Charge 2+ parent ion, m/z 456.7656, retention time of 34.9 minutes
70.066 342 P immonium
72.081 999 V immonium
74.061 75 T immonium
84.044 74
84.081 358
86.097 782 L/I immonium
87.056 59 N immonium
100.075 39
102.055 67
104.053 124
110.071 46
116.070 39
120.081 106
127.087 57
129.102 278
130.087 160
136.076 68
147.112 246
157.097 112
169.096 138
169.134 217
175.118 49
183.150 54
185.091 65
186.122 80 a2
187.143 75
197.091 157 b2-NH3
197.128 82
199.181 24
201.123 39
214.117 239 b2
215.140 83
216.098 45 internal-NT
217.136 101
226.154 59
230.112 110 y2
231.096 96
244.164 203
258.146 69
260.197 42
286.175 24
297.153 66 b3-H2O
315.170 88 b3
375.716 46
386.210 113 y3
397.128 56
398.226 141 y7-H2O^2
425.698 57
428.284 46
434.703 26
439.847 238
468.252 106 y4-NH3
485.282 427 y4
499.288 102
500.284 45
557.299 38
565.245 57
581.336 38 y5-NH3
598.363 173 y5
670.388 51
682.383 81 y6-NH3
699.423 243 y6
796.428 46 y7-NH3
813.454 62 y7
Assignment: VNTLVRPN
How sure: near certain
Modifications: none; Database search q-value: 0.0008; Protein match: Large ribosomal subunit protein uL23 (RPL25, P04456); Taxon: Saccharomyces cerevisiae; Precursor neutral mass: 911.517 Da; Order not shown by the fragments: P7-N8

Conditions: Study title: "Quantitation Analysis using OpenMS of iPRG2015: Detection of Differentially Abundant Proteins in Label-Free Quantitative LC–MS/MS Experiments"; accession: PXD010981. The origin of the sample is Saccharomyces cerevisiae. Benchmark study testing how statistical analysis affects the detection of differentially abundant proteins in label-free LC-MS/MS. Four samples with a constant yeast tryptic digest background were spiked with six proteins at different known amounts, and each sample was analysed in three acquisitions. This project holds the OpenMS analysis exported to mzTab. Sample details: strain: S288c (ATCC 204508); material: tryptic digest of whole cells with spiked-in protein digests; spike-in mixture: sample 1. Digestion enzyme: trypsin. Which instrument and fragmentation? Q Exactive and HCD.